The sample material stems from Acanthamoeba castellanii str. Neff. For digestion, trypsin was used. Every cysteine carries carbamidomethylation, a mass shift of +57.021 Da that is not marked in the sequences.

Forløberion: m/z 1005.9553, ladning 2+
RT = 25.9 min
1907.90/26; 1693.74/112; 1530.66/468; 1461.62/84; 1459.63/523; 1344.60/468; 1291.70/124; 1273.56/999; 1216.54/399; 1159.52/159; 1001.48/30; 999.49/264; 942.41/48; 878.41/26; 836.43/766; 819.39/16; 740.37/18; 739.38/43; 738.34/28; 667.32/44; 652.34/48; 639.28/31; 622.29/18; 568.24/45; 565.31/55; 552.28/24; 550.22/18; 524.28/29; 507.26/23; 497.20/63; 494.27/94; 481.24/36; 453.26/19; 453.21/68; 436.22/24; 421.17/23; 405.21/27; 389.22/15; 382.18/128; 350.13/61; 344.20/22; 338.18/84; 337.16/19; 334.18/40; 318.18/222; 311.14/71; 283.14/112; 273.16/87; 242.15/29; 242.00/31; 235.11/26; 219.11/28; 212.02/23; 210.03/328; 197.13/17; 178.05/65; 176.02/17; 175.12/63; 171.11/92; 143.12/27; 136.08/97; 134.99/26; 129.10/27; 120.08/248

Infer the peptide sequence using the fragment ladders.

A precursor at m/z 1005.9553 with charge 2+ means a neutral mass of 2009.896 Da.

From a start of water plus a proton (19.018), the y ions read from the C-terminal end:
y1 175.12: +156.10 = R
y2 338.18: +163.06 = Y
y? 494.27: +156.09 = maybe R, or G + V; order not shown
y? 565.31: +71.04 = A
y? 652.34: +87.03 = S
y? 739.38: +87.04 = S
y? 836.43: +97.05 = P
y? 999.49: +163.06 = Y
y? 1159.52: +160.03 = C(+57.02)
y? 1216.54: +57.02 = G
y? 1273.56: +57.02 = G
y? 1344.60: +71.04 = A
y? 1459.63: +115.03 = D
y? 1530.66: +71.03 = A
y? 1693.74: +163.08 = Y
Step from the final y ion to the whole peptide (MH+): 317.16 = a stretch that the mass alone does not identify

The b series is read from the N-terminus and starts from a proton (1.007):
b2 171.11: +170.10 = maybe A + V, or G + L/I; order not shown
b3 318.18: +147.07 = F
b4 481.24: +163.06 = Y
b5 552.28: +71.04 = A
b? 738.34: +186.06 = maybe W, or A + D, or E + G; order not shown

That gives <gap 170.10>FYADAGGCYPSSA<gap 156.09>YR; these steps do not settle the rest.

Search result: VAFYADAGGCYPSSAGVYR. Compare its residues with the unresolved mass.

VA weighs 170.106, for the gap of 170.10.
GV weighs 156.090, for the gap of 156.09.
Whole peptide: calculated 2009.894 Da, measured 2009.896.

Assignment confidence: confident, 99%
Ion assignments:
y_1	175.12
y_2	338.18
y_4	494.27
y_5	565.31
y_6	652.34
y_7	739.38
y_8	836.43
y_9	999.49
y_10	1159.52
y_11	1216.54
y_12	1273.56
y_13	1344.60
y_14	1459.63
y_15	1530.66
y_16	1693.74
b_2	171.11
b_3	318.18
b_4	481.24
b_5	552.28
b_7	738.34
y_8-NH3	819.39
a_2	143.12
a_5	524.28
int(AF)	219.11
int(YA)	235.11
int(FY-CO)	283.14
int(FY)	311.14
int(YAD)	350.13
int(AFY)	382.18
int(YADA)	421.17
int(AFYA)	453.21
int(FYAD)	497.20
immonium F	120.08
immonium Y	136.08